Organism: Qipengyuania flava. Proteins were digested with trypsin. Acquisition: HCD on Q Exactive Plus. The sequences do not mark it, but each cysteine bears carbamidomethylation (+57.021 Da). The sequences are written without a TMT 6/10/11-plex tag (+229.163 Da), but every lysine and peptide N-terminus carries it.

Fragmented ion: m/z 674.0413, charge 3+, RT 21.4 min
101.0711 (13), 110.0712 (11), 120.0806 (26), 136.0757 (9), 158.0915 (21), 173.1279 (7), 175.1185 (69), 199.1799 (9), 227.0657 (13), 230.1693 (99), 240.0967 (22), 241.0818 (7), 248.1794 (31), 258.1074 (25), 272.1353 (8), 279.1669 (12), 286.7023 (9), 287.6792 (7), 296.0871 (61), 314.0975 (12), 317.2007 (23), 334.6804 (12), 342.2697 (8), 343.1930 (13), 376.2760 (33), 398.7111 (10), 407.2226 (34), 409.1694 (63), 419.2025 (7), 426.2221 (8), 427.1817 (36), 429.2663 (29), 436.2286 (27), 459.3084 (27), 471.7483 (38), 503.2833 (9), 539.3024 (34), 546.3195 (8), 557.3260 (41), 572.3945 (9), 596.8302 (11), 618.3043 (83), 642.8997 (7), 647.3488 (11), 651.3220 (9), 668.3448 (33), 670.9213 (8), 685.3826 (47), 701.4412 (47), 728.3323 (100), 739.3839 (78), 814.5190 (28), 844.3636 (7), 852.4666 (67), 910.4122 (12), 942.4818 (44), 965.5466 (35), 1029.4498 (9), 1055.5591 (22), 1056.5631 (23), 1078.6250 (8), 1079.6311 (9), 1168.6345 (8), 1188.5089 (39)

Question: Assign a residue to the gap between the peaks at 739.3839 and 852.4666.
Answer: A difference of 113.0827 is observed; it matches leucine or isoleucine (L/I), residue mass 113.0841.

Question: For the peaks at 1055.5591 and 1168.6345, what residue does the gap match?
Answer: Here the gap is 113.0754, a match for leucine or isoleucine (L/I) with its residue mass of 113.0841.

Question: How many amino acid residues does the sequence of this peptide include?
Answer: Peptide length = 15 residues.

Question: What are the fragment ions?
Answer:
* 175.12 = y1+
* 426.22 = y3+
* 539.30 = y4+
* 668.34 = y5+
* 334.68 = y5++
* 739.38 = y6+
* 852.47 = y7+
* 965.55 = y8+
* 1078.63 = y9+
* 429.27 = b2+
* 557.33 = b3+
* 685.38 = b4+
* 942.48 = b6+
* 1055.56 = b7+
* 1168.63 = b8+
* 158.09 = y1-NH3+
* 651.32 = y5-NH3+
* 101.07 = imm. Q
* 110.07 = imm. H
* 230.17 = cleaved tag
* 1056.56 = b7+ isotope
* 1079.63 = y9+ isotope

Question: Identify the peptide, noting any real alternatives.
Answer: {"AQQQQELLIAELNHR": "99%"}

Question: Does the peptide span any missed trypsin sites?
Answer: No missed sites.

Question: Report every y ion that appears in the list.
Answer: y1, y3, y4, y5, y6, y7, y8 and y9.